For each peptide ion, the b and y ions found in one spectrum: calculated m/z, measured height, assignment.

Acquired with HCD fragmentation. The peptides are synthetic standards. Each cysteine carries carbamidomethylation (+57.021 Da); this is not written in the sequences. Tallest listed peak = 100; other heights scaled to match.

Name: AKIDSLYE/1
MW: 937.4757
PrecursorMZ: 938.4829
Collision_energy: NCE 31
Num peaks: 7
200.139 90 b2
311.124 60 y2
313.223 50 b3
428.250 96 b4
515.282 68 b5
628.366 100 b6
791.430 58 b7

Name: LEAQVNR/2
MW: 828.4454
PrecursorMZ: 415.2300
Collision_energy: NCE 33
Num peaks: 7
175.119 100 y1
243.134 16 b2
289.162 13 y2
388.230 25 y3
516.289 13 y4
587.326 81 y5
716.369 36 y6

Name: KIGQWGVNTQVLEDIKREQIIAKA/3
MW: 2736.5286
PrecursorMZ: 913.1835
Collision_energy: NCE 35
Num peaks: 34
218.150 100 y2
242.186 15 b2
289.187 52 y3
299.208 11 b3
402.271 22 y4
427.266 19 b4
492.767 26 b9++
515.355 7 y5
556.796 15 b10++
585.372 26 y10++
606.330 11 b11++
613.346 22 b5
670.367 15 b6
727.394 7 b13++
769.436 37 b7
883.478 41 b8
928.557 19 y8
983.547 7 b17++
984.526 15 b9
985.057 15 y17++
1034.592 11 y18++
1048.068 19 b18++
1056.652 15 y9
1063.102 26 y19++
1112.098 26 b19++
1112.585 44 b10
1156.142 19 y20++
1168.640 19 b20++
1211.653 26 b11
1225.182 15 b21++
1248.682 19 y22++
1260.700 19 b22++
1284.763 11 y11
1324.737 11 b12

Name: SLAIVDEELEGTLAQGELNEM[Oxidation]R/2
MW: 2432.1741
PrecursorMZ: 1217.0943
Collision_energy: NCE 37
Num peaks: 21
175.119 17 y1
201.123 61 b2
272.160 100 b3
322.154 10 y2
385.245 26 b4
451.197 5 y3
484.313 7 b5
565.240 6 y4
599.340 2 b6
639.311 3 y11++
678.324 8 y5
728.383 3 b7
857.425 7 b8
864.388 13 y7
992.447 6 y8
1063.484 10 y9
1176.568 5 y10
1277.615 2 y11
1334.637 7 y12
1463.679 3 y13
1576.764 2 y14